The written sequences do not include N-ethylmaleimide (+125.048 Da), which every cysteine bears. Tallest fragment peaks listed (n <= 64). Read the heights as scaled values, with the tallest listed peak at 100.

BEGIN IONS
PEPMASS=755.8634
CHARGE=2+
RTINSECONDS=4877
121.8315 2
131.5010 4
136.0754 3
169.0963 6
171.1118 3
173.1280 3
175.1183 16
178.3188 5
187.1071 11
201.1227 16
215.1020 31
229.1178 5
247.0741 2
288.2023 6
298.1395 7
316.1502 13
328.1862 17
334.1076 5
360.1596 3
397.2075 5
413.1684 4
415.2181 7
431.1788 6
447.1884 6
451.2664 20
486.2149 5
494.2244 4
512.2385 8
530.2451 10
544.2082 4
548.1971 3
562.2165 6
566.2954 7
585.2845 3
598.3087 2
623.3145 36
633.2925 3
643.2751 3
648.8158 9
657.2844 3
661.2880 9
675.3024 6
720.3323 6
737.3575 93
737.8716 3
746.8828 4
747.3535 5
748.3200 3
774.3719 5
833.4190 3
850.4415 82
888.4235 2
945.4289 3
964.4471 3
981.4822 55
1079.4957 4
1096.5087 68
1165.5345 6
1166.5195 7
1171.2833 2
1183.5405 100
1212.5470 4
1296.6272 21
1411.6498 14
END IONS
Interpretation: VDLSDMLNGDYIR
Estimated probability: 0.99
Calculated mass: 1509.7133 Da
Matched intensity: 90%
Backbone bonds with an ion: 12 of 12
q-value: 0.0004
Observed mass: 1509.712 Da
Residues the ladder does not order: none
Annotation:
| m/z | ion |
|---|---|
| 1183.5405 | y10 |
| 737.3575 | y6 |
| 850.4415 | y7 |
| 1096.5087 | y9 |
| 981.4822 | y8 |
| 623.3145 | y5 |
| 215.1020 | b2 |
| 1296.6272 | y11 |
| 451.2664 | y3 |
| 328.1862 | b3 |
| 201.1227 | int. LS |
| 175.1183 | y1 |
| 1411.6498 | y12 |
| 316.1502 | int. DLS |
| 187.1071 | a2 |
| 530.2451 | b5 |
| 661.2880 | b6 |
| 648.8158 | y11^2 |
| 512.2385 | b5-18 |
| 415.2181 | b4 |
| 566.2954 | y4 |
| 1166.5195 | y10-17 |
| 298.1395 | int. DLS-18 |
| 720.3323 | y6-17 |
| 447.1884 | int. LSDM |
| 431.1788 | int. DLSD |
| 1165.5345 | y10-18 |
| 288.2023 | y2 |
| 397.2075 | b4-18 |
| 229.1178 | int. DL |
| 774.3719 | b7 |
| 334.1076 | int. SDM |
| 747.3535 | precursor-17^2 |
| 633.2925 | a6 |
| 136.0754 | immonium Y |
| 833.4190 | y7-17 |
| 643.2751 | b6-18 |
| 945.4289 | b9 |
| 173.1280 | int. LS-28 |
| 360.1596 | int. DML |
| 964.4471 | y8-17 |
| 247.0741 | int. DM |

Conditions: Species listed for the study: Yarrowia lipolytica and Rhodotorula toruloides. The sample: strain: IFO0880; material: cells; method: label-free data-dependent acquisition, Orbitrap Fusion Lumos. Peptides were generated by digestion with trypsin. Fragmentation mode: HCD.